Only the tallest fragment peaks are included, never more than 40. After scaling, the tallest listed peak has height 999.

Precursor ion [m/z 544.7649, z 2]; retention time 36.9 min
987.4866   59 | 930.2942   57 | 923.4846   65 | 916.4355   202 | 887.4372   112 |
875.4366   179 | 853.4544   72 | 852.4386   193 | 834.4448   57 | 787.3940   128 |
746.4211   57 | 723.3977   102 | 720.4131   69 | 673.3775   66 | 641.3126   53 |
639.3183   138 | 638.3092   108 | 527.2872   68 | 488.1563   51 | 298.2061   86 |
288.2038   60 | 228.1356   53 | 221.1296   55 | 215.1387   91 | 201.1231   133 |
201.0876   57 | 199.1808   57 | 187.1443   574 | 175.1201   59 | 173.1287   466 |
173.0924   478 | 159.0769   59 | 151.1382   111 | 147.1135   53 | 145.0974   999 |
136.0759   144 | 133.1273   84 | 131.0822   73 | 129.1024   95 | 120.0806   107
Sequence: TAEDM[Oxidation]NLFK[Label:2H(4)]
Confidence in the match: near certain, 99%
Error: -0.5 ppm; Share of listed intensity explained: 44%; Organism: Homo sapiens; Observed mass: 1087.515 Da; Order not shown by the fragments: D4-L7
What each peak is:
145.10: a2
173.09: b2
916.44: y7
852.44: y7-CH4SO
787.39: y6
151.14: y1
120.08: immonium F
723.40: y6-CH4SO
298.21: y2
133.13: y1-H2O
987.49: y8

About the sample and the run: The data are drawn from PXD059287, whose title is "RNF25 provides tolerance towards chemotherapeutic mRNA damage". Sample source (organism): Homo sapiens. Recorded for this sample: strain: HAP1; material: cells; dose: 5 µM; time: 4 hours; extract: diGly (ubiquitin remnant) peptide enrichment. Enzymatic digestion was performed using trypsin. Data were collected with HCD fragmentation on Q Exactive Plus.